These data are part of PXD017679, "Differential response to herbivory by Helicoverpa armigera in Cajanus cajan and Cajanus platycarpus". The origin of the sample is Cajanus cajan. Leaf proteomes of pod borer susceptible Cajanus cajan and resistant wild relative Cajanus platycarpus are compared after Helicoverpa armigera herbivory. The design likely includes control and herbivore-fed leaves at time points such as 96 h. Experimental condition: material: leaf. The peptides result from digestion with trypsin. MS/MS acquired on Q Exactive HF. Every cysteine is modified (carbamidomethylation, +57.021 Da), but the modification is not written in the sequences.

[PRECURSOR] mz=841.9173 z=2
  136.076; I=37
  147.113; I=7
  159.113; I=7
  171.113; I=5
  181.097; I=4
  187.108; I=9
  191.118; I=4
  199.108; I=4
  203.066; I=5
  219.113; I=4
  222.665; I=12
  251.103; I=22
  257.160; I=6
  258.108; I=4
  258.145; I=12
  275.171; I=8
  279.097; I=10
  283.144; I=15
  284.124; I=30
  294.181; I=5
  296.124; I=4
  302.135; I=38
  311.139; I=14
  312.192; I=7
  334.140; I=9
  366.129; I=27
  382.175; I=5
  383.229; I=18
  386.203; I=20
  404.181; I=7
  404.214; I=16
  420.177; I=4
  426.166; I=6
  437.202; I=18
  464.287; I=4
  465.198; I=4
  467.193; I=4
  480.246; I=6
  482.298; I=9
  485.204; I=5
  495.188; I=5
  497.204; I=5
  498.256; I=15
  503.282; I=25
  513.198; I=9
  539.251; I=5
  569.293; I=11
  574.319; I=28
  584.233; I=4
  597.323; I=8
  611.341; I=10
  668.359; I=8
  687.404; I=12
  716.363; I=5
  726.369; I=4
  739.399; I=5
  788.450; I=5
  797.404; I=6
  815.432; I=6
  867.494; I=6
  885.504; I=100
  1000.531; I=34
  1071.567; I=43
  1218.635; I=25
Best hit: VSDYFADPTLAVEQK
Assignment confidence: 0.99
PTMs: none | Chemical formula: C76H115N17O26 | Calculated mass: 1681.8199 Da | Matched intensity: 84% | Measured neutral mass: 1681.820 Da
Fragment assignments: 147.113: y1, 275.171: y2, 404.214: y3, 503.282: y4, 574.319: y5, 687.404: y6, 788.450: y7, 885.504: y8, 1000.531: y9, 1071.567: y10, 1218.635: y11, 187.108: b2, 302.135: b3, 465.198: b4, 257.160: y2-18, 258.145: y2-17, 386.203: y3-18, 867.494: y8-18, 284.124: b3-18, 159.113: a2, 437.202: a4, 171.113: internal-AV, 181.097: internal-PT-18, 191.118: internal-FA-28, 199.108: internal-PT, 203.066: internal-SD, 219.113: internal-FA, 251.103: internal-DY-28, 258.108: internal-EQ, 279.097: internal-DY, 283.144: internal-YF-28, 294.181: internal-PTL-18, 311.139: internal-YF, 312.192: internal-PTL, 334.140: internal-FAD, 366.129: internal-SDY, 382.175: internal-YFA, 383.229: internal-PTLA, 426.166: internal-DYF, 482.298: internal-PTLAV, 497.204: internal-DYFA, 513.198: internal-SDYF, 611.341: internal-PTLAVE, 136.076: imm Y